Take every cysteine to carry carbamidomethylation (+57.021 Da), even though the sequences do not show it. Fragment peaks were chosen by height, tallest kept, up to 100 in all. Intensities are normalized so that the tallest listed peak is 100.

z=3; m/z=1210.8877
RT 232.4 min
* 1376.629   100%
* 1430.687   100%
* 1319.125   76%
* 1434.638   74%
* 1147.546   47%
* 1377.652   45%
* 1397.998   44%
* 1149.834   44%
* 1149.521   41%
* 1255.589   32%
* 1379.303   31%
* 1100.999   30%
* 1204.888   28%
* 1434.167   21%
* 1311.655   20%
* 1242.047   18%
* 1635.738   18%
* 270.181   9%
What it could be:
1. AIYWN(+0.98)DDDKGTTYREEEIPADMVELANEWR | 30%
2. AIYWNDDDKGTTYREEEIPADMVELANEWR with an M+1 precursor | 10%
Annotated peaks (first sequence): 1100.999: b18(2+), 1147.546: y9, 1149.521: b19(2+), 1204.888: prec-H2O(3+), 1319.125: y22(2+), 1376.629: y23(2+), 1430.687: y12, 1434.167: y24(2+), 1635.738: b28(2+)

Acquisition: The sample was prepared from Pseudomonas putida KT2440. Recorded for this sample: strain: PaW85 (KT2440 isogenic); material: whole cells; genotype: truA deletion; medium: M9 glucose + casamino acids; time: mid-log phase. The enzyme used for digestion was trypsin. MS/MS acquired on LTQ Orbitrap XL.